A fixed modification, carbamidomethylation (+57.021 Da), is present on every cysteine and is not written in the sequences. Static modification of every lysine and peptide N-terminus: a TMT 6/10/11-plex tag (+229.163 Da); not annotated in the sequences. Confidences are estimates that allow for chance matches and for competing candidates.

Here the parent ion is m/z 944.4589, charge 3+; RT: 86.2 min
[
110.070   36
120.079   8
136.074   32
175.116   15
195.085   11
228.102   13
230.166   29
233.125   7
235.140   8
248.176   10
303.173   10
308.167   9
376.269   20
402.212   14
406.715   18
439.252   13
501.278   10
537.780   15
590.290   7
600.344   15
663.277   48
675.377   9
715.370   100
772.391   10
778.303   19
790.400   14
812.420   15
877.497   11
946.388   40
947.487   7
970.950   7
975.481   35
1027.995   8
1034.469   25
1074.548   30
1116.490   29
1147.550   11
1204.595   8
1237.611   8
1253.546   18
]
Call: GDVVDPYVYVEIHGIPADCAEQR
Confidence in the match: confident
Could also be: none in contention
Modifications: only the fixed ones; Chemical formula: C122[13C]4H192N31[15N]O40S; Calculated mass: 2830.3799 Da; Bonds covered: 15 of 22; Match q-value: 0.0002; Protein match: Inactive phospholipase C-like protein 2 (Plcl2, Q8K394); Location: 777-799; Organism: Mus musculus
Fragment matches: y1 at 175.116 | y2 at 303.173 | y5 at 663.277 | y6 at 778.303 | y8 at 946.388 | y10 at 1116.490 | y11 at 1253.546 | b2 at 402.212 | b3 at 501.278 | b4 at 600.344 | b5 at 715.370 | b6 at 812.420 | b7 at 975.481 | b8 at 1074.548 | b9 at 1237.611 | a7 at 947.487 | internal HG at 195.085 | internal IHG at 308.167 | imm H at 110.070 | imm Y at 136.074 | whole tag at 230.166

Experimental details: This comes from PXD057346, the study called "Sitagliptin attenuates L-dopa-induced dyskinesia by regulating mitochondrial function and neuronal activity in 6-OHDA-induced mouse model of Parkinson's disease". Species: Mus musculus. Striatal proteins digested on S-Trap with trypsin/LysC, TMT 11-plex labelled, pooled, high-pH reversed-phase fractionated into 24 fractions; nanoLC on C18 with Orbitrap Exploris 240 plus FAIMS Pro (CV -45/-60), HCD MS/MS. Cleavage enzyme: trypsin. Acquired on Orbitrap Exploris 240 with HCD.